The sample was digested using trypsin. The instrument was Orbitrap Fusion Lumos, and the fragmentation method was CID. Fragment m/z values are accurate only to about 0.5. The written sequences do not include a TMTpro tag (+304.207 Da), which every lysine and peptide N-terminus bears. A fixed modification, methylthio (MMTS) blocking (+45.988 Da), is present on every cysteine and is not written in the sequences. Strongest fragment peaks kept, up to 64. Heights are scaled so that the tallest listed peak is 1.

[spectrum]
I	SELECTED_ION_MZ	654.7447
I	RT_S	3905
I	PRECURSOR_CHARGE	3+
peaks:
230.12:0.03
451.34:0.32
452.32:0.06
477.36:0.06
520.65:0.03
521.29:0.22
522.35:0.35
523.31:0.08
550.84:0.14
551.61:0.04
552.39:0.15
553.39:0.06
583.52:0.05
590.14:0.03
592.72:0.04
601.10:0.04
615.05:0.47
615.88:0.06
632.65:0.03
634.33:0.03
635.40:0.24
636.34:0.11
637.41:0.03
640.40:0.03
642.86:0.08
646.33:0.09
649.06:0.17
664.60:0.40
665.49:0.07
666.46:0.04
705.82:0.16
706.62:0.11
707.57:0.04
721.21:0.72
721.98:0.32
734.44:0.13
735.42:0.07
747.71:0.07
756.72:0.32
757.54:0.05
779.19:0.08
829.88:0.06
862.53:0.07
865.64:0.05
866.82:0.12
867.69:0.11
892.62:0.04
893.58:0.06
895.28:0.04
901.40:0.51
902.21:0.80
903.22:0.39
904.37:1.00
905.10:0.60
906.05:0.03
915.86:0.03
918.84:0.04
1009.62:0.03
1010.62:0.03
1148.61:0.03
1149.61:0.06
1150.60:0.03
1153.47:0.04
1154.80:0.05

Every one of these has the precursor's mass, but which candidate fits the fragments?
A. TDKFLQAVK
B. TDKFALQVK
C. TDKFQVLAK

Candidate C.

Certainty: almost certain, 99%
Assigned peaks: [(451.34, "y(1)"), (452.32, "y(1) iso1"), (477.36, "b(3)++"), (521.29, "b(2)"), (522.35, "y(2)"), (523.31, "y(2) iso1"), (550.84, "b(4)++"), (615.05, "b(5)++"), (635.40, "y(3)"), (636.34, "y(3) iso1"), (649.06, "precursor-H2O+++"), (664.60, "b(6)++"), (721.21, "b(7)++"), (734.44, "y(4)"), (735.42, "y(4) iso1"), (756.72, "b(8)++"), (779.19, "y(8)++"), (862.53, "y(5)"), (1009.62, "y(6)")]